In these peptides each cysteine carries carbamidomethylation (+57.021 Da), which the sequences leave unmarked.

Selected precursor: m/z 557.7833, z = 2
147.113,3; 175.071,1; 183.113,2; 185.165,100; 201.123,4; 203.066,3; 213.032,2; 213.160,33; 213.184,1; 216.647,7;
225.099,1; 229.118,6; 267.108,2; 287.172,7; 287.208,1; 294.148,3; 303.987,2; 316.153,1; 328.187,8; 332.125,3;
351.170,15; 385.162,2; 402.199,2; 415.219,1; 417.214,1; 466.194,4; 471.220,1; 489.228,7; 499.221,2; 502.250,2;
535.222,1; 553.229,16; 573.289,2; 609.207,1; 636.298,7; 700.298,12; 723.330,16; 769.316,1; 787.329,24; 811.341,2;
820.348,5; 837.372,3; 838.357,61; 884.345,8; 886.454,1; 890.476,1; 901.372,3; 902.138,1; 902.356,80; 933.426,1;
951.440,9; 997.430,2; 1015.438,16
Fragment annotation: 147.113: y1, 201.123: a2, 229.118: b2, 502.250: y4, 573.289: y5, 886.454: y8
Shortlist:
  LDAEIAPEEK | 0.90
Modified residues: none | Molecular formula: C48H79N11O19 | Calculated mass: 1113.5554 Da | Intensity explained: 3% | Bond coverage: 4 of 9 | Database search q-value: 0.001 | Source protein: mRNA cap guanine-N(7) methyltransferase (RNMT, A6H761) | Neutral mass: 1113.552 Da

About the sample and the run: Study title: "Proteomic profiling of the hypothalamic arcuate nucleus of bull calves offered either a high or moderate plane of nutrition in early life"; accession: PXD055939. Sample species: Bos taurus. The protein sample was treated with trypsin for digestion. Setup: Q Exactive HF, HCD.